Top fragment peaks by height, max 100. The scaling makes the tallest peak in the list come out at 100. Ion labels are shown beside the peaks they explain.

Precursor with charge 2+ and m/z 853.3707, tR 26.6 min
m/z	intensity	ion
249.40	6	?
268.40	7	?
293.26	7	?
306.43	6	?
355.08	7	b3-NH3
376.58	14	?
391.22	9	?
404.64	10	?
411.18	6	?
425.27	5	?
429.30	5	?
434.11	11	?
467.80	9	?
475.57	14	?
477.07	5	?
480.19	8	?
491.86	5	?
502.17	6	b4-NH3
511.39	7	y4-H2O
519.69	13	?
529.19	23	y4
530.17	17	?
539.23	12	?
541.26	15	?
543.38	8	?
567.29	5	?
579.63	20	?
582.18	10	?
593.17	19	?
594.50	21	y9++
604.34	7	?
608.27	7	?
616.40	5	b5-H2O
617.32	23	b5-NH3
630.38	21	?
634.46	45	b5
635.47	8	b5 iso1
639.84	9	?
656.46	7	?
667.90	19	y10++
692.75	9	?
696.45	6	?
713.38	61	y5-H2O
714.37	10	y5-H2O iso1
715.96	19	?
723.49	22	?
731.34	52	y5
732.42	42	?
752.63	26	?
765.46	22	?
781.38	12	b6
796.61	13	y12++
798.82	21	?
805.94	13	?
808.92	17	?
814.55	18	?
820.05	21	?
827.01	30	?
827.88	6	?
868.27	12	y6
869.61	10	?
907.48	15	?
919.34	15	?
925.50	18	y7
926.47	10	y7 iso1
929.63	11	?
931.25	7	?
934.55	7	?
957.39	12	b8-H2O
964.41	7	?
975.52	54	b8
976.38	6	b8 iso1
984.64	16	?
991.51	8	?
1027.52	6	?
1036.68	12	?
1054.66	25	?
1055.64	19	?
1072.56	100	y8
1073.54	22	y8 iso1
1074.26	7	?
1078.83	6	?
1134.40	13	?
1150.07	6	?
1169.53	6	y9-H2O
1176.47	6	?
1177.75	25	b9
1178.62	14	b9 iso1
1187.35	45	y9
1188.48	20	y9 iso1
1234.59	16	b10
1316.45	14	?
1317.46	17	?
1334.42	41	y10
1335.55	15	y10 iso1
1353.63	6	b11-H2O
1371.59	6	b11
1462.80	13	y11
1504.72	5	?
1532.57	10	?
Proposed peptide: NEKFDFGHW[Oxidation]GHC[Carbamidomethyl]R
Chance of being right: 0.75
Alternatives: something else (prob. 0.25)
Neutral mass: 1704.727 Da

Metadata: The sample was taken from Sus scrofa domesticus. Conditions of this sample: strain: Pietrain; material: ejaculated spermatozoa; health: mature fertile; fraction: gel band 19; extract: SDS extraction, SDS-PAGE in-gel tryptic digest. Peptides were produced with trypsin as the protease. MS instrument: LTQ Orbitrap Velos | fragmentation: CID. Expect fragment mass errors of up to 0.5 m/z.